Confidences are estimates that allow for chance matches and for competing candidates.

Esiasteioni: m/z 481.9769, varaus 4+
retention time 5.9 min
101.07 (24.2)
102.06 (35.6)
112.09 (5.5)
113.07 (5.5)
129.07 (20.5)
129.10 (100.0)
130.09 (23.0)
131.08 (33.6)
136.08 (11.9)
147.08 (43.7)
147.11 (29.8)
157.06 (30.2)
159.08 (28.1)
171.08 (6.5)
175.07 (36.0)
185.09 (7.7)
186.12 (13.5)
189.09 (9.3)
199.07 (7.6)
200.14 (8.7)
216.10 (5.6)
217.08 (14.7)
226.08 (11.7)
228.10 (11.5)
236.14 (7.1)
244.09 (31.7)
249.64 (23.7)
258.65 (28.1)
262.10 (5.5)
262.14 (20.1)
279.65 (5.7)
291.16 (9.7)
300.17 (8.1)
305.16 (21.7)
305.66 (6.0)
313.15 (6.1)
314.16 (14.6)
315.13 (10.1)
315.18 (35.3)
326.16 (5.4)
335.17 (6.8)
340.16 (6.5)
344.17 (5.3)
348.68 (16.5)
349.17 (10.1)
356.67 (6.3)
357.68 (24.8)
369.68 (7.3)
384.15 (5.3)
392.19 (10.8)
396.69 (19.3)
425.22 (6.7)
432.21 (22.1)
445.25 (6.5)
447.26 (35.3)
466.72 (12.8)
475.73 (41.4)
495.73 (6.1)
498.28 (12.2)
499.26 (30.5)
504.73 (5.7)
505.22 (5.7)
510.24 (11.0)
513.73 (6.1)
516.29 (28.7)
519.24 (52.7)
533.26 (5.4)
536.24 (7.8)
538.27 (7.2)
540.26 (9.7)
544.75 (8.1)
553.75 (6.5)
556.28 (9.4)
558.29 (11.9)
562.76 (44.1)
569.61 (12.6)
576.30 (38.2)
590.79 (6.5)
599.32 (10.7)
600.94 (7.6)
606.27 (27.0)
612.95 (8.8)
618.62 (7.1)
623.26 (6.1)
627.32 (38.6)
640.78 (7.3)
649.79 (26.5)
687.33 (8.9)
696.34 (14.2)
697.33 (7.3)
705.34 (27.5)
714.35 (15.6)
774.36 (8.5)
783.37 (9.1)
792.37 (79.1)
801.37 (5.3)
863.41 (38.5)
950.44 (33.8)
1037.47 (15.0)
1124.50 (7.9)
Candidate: ASRPSQSSSSSASEEGKDK, 99%
Calculated monoisotopic mass: 1923.8770 Da; Precursor mass error: +0.8 ppm; Explained intensity: 79%; Cleavages seen: 17 of 18; Organism: Marchantia polymorpha
Identified fragments: 101.07 imm(Q), 102.06 imm(E), 112.09 imm(R-NH3), 129.10 y1-H2O+, 130.09 y1-NH3+, 131.08 a2+, 147.08 internal SS-CO, 147.11 y1+, 157.06 internal SS-H2O, 159.08 b2+, 175.07 internal SS, 185.09 internal PS, 186.12 internal GK, 189.09 internal SE-CO, 199.07 internal SE-H2O, 216.10 internal SQ, 217.08 internal SE, 244.09 internal SSS-H2O, 262.10 internal SSS, 262.14 y2+, 279.65 y5-H2O++, 305.16 b6-H2O++, 313.15 internal PSQ, 314.16 b6++, 315.18 b3+, 344.17 y6-H2O++, 348.68 b7-H2O++, 349.17 b7-NH3++, 357.68 b7++, 392.19 b8-H2O++, 396.69 y7++, 432.21 y8++, 447.26 y4+, 466.72 y9-H2O++, 475.73 y9++, 499.26 b5+, 505.22 y15+++, 510.24 y10-H2O++, 519.24 y10++, 553.75 y11-H2O++, 558.29 y5-H2O+, 562.76 y11++, 576.30 y5+, 599.32 a6+, 606.27 y12++, 618.62 y18+++, 627.32 b6+, 640.78 y13-H2O++, 649.79 y13++, 687.33 y6-H2O+, 696.34 b7-H2O+, 697.33 b7-NH3+, 705.34 y6+, 714.35 b7+, 774.36 y7-H2O+, 783.37 b8-H2O+, 792.37 y7+, 863.41 y8+, 950.44 y9+, 1037.47 y10+, 1124.50 y11+

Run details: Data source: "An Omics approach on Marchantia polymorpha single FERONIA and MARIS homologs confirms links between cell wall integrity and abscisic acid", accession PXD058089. The origin of the sample is Marchantia polymorpha. Recorded for this sample: run type: fraction series; material: thallus with rhizoids; pooled conditions: Tak-1, Tak-2, Mpfer-1, Mpmri-1; extract: strong cation exchange fractionation; fraction: SCX fraction 7. Cleaved with trypsin. Instrument and fragmentation method: Q Exactive Plus, HCD.